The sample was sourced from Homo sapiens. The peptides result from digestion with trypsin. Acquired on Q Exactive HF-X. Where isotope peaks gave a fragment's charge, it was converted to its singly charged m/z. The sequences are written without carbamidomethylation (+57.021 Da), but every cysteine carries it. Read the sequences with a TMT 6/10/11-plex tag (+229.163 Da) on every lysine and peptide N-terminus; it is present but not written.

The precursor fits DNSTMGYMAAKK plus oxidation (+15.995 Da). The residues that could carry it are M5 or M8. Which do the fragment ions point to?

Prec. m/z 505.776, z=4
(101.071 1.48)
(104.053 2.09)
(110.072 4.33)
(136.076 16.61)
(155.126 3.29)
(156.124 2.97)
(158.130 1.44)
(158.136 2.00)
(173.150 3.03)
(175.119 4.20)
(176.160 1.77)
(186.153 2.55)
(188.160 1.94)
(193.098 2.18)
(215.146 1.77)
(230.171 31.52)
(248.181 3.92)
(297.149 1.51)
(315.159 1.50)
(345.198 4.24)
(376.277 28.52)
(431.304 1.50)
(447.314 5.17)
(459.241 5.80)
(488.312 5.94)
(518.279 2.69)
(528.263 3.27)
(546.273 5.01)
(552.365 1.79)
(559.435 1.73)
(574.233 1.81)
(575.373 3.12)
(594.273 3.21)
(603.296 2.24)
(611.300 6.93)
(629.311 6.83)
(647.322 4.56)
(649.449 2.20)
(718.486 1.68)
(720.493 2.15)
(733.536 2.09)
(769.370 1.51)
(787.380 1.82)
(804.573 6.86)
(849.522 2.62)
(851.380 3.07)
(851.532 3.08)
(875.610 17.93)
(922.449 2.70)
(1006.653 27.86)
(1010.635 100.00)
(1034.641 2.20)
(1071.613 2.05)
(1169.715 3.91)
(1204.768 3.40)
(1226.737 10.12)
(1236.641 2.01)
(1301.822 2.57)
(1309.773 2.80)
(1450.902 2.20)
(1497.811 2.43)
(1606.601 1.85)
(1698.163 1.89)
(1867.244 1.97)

Supporting ion data: y5 at 1006.653, y6 at 1169.715 and y7 at 1226.737. Fit: M5, not M8. It sits on M5: DNSTM[Oxidation]GYMAAKK.

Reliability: 0.99
Fragment matches: 376.277 y1 | 733.536 y2 | 804.573 y3 | 875.610 y4 | 1006.653 y5 | 1169.715 y6 | 1226.737 y7 | 345.198 b1 | 459.241 b2 | 546.273 b3 | 647.322 b4 | 851.380 b6 | 1309.773 y8-CH4SO | 528.263 b3-H2O | 629.311 b4-H2O | 787.380 b6-CH4SO | 518.279 a3 | 104.053 immonium M | 136.076 immonium Y | 230.171 tag ion